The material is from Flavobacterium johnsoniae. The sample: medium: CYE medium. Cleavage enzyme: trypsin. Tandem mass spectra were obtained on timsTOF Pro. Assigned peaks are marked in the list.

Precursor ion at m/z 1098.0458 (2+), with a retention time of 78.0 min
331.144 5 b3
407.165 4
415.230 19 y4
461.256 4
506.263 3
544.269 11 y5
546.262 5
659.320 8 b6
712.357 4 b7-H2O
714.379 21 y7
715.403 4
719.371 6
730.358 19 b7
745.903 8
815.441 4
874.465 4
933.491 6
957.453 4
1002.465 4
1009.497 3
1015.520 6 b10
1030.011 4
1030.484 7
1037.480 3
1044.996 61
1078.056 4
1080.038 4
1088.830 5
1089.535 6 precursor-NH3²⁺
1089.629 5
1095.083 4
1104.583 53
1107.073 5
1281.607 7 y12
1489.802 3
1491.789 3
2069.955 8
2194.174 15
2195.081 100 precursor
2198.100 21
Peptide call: QAMIQSALATGDFFGLEPGNK
Est. probability: 0.90
Modified residues: none
Elemental formula: C97H151N25O31S
Theoretical neutral mass: 2194.0729 Da
Error: +1.9 ppm
Share of listed intensity explained: 44%
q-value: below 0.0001
Observed mass: 2194.077 Da
Order not fixed by the main ion series: Q1-M3, I4-S6, L8-A9, G11-F14, G15-L16, P18-K21